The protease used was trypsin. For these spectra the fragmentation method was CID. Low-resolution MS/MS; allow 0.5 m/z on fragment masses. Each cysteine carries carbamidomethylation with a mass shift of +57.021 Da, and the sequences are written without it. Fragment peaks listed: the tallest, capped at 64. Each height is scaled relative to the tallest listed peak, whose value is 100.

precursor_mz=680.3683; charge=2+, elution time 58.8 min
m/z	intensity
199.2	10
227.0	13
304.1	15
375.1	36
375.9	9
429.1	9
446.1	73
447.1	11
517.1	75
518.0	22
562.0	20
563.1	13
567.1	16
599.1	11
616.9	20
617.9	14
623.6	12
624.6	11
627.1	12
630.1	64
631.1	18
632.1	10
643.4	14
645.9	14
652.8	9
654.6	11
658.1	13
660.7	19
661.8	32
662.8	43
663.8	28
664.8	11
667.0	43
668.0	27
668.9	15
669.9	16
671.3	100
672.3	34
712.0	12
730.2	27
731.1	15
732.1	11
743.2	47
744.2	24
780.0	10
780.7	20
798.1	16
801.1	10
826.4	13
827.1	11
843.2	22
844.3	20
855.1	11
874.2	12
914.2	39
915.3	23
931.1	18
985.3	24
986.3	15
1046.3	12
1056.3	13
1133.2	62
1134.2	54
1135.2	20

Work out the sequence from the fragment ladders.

Precursor (2+) at m/z 680.3683: neutral mass 1358.722 Da.

y series, C-terminal residue first, counted from water plus a proton (19.018):
y2 304.1: +285.1 = a mass that would fit E + R, or V + W
y3 375.1: +71.0 = A
y4 446.1: +71.0 = A
y5 517.1: +71.0 = A
y6 630.1: +113.0 = L/I
y7 743.2: +113.1 = L/I
y8 874.2: +131.0 = M
y9 931.1: +56.9 = G
y10 1046.3: +115.2 = D
y11 1133.2: +86.9 = S
Spacing between the final y ion and MH+: 226.5 = a mass that would fit E + P, or L/I + L/I

b series, read from the N-terminus, beginning at a proton (1.007):
b2 227.0: +226.0 = a mass that would fit E + P, or L/I + L/I
b4 429.1: +202.1 = a mass that would fit A + M, or D + S, or T + T
b6 616.9: +187.8 = a mass that would fit G + M, or S + T
b7 730.2: +113.3 = L/I
b8 843.2: +113.0 = L/I
b9 914.2: +71.0 = A
b10 985.3: +71.1 = A
b11 1056.3: +71.0 = A
From the final b ion to the whole peptide (MH+ minus water): 285.4 = a mass that would fit E + R, or V + W

Result: (226.0 Da)SDGMLLAAA(285.1 Da), incomplete where a mass is shown. Mass does not tell L from I, so L stands for either.

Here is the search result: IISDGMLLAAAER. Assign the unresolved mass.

Gap 226.0 -> II (226.168)
Gap 285.1 -> ER (285.144)
Its calculated mass is 1358.723 Da, and the precursor gives 1358.722.

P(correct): 0.99
Explained peaks:
304.1: y2
375.1: y3
446.1: y4
517.1: y5
630.1: y6
743.2: y7
874.2: y8
931.1: y9
1046.3: y10
1133.2: y11
567.1: y11^2
623.6: y12^2
227.0: b2
429.1: b4
616.9: b6
730.2: b7
843.2: b8
914.2: b9
985.3: b10
1056.3: b11
599.1: b6-H2O
671.3: p-H2O^2
375.9: y3 M+1
447.1: y4 M+1
518.0: y5 M+1
631.1: y6 M+1
731.1: b7 M+1
744.2: y7 M+1
915.3: b9 M+1
986.3: b10 M+1
1134.2: y11 M+1